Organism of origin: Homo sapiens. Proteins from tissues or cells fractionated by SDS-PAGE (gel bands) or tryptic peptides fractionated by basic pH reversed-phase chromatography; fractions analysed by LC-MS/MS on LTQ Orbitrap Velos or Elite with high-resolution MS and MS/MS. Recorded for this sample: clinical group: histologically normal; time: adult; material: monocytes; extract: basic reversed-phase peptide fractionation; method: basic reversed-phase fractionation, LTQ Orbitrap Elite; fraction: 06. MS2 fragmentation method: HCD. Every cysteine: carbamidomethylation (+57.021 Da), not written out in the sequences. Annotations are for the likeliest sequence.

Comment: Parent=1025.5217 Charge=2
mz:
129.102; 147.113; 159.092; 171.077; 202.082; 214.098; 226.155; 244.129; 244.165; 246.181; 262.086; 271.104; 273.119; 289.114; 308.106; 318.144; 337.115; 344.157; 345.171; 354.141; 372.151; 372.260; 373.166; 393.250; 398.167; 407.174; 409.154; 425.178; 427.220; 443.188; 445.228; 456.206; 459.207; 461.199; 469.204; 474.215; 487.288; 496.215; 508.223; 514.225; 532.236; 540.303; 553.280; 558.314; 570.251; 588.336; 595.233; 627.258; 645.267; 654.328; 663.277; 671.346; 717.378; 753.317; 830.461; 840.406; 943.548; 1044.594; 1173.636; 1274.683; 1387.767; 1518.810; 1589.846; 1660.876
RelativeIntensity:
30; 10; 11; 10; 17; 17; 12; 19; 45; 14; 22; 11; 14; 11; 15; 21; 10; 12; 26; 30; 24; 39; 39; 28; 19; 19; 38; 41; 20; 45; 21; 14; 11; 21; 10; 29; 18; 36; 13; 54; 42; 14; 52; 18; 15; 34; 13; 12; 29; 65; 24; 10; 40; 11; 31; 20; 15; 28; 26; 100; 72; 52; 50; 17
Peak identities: y1 +K at 147.113, y2 +P at 244.165, y3 +K at 372.260, y4 +D at 487.288, y5 +T at 588.336, y6 +E at 717.378, y7 +I at 830.461, y8 +I at 943.548, y9 +T at 1044.594, y10 +E at 1173.636, y11 +T at 1274.683, y12 +I at 1387.767, y13 +M at 1518.810, y14 +A at 1589.846, y15 +A at 1660.876, b3 +SGG at 202.082, b4 +S at 289.114, b6 +TA at 461.199, b7 +A at 532.236, b8 +M at 663.277, y1-H2O at 129.102, y2-H2O at 226.155, b4-H2O at 271.104, b5-H2O at 372.151, b6-H2O at 443.188, b7-H2O at 514.225, b8-H2O at 645.267, internal-DK at 244.129, internal-ITET at 445.228, internal-IETD at 459.207
Likeliest peptide: SGGSTAAMITETIIETDKPK, probability 99%
Calculated monoisotopic mass: 2049.0300 Da | Protein match: Coatomer subunit delta (ARCN1, P48444) | Residues: 192-211 | Protein's organism: Homo sapiens | Observed mass: 2049.029 Da